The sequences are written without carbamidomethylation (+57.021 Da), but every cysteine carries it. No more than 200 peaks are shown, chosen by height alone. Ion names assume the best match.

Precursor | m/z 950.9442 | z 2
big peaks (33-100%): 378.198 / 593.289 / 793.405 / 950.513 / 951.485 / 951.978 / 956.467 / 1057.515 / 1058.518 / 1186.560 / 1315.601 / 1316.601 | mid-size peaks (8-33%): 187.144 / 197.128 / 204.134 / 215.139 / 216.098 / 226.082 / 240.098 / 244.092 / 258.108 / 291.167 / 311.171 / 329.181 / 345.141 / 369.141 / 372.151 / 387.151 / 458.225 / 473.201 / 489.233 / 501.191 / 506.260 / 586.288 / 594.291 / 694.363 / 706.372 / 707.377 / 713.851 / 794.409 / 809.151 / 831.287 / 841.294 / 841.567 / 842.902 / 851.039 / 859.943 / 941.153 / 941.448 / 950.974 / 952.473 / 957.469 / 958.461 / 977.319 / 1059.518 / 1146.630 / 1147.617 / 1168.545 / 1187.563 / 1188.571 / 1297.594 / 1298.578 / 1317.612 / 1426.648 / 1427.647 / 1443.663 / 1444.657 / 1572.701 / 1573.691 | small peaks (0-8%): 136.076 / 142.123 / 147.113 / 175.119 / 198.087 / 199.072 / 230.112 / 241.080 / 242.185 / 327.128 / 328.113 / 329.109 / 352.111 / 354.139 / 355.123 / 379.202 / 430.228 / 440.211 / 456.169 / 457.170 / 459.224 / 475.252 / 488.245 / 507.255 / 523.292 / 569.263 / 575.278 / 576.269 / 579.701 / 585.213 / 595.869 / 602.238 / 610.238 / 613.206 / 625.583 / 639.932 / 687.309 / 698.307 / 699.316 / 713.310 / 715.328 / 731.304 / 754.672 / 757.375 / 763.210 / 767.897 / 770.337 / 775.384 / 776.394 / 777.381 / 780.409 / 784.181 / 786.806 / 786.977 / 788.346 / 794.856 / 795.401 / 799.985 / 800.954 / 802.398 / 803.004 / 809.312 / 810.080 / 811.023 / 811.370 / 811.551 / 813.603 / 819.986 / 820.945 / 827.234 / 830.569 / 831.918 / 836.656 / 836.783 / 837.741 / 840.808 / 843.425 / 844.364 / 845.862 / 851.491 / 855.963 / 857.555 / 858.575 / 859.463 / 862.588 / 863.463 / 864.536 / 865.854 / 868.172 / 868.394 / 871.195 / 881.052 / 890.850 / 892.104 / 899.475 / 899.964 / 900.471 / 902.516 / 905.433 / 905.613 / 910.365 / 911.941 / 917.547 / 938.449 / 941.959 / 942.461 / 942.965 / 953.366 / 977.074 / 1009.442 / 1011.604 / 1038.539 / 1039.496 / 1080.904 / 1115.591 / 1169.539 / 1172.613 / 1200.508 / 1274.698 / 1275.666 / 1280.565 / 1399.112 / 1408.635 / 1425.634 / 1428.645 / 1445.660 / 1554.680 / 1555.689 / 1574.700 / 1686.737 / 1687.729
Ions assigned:
147.113 → y1
204.134 → y2
291.167 → y3
378.198 → y4
506.260 → y5
593.289 → y6
706.372 → y7
793.405 → y8
956.467 → y9
1057.515 → y10
1186.560 → y11
1315.601 → y12
1443.663 → y13
1572.701 → y14
1686.737 → y15
215.139 → b2
329.181 → b3
458.225 → b4
586.288 → b5
715.328 → b6
844.364 → b7
488.245 → y5-H2O
489.233 → y5-NH3
575.278 → y6-H2O
576.269 → y6-NH3
938.449 → y9-H2O
1039.496 → y10-H2O
1168.545 → y11-H2O
1297.594 → y12-H2O
1298.578 → y12-NH3
1554.680 → y14-H2O
197.128 → b2-H2O
311.171 → b3-H2O
440.211 → b4-H2O
569.263 → b5-NH3
187.144 → a2
430.228 → a4
198.087 → internal-TN-H2O
216.098 → internal-TN
226.082 → internal-NE-H2O
230.112 → internal-EQ-CO
240.098 → internal-EQ-H2O
244.092 → internal-NE
258.108 → internal-EQ
327.128 → internal-TNE-H2O
345.141 → internal-TNE
354.139 → internal-NEQ-H2O
369.141 → internal-EQE-H2O
372.151 → internal-NEQ
387.151 → internal-EQE
473.201 → internal-TNEQ
501.191 → internal-NEQE
136.076 → imm(Y)
379.202 → y4 M+1
459.224 → b4 M+1
594.291 → y6 M+1
707.377 → y7 M+1
794.409 → y8 M+1
957.469 → y9 M+1
1058.518 → y10 M+1
1059.518 → y10 M+2
1169.539 → y11-H2O M+1
1187.563 → y11 M+1
1188.571 → y11 M+2
1316.601 → y12 M+1
1317.612 → y12 M+2
1444.657 → y13 M+1
1445.660 → y13 M+2
1555.689 → y14-H2O M+1
1687.729 → y15 M+1
Suggested sequence: ITNEQEETYSLSQSSGK
How sure: very strong
Lower-ranked matches: none
Chemical formula: C78H125N21O34
Monoisotopic mass: 1899.8698 Da
Share of listed intensity explained: 54%
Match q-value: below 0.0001

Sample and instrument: Sample organism: Homo sapiens. Conditions of this sample: strain: HEK293T; material: cells; treatment: paclitaxel (mitotic arrest); time: mitosis; medium: DMEM with 10% fetal bovine serum; extract: anti-FLAG immunoprecipitation, in-gel digest. Proteolytic enzyme: trypsin. Spectra from Q Exactive HF, fragmentation method HCD.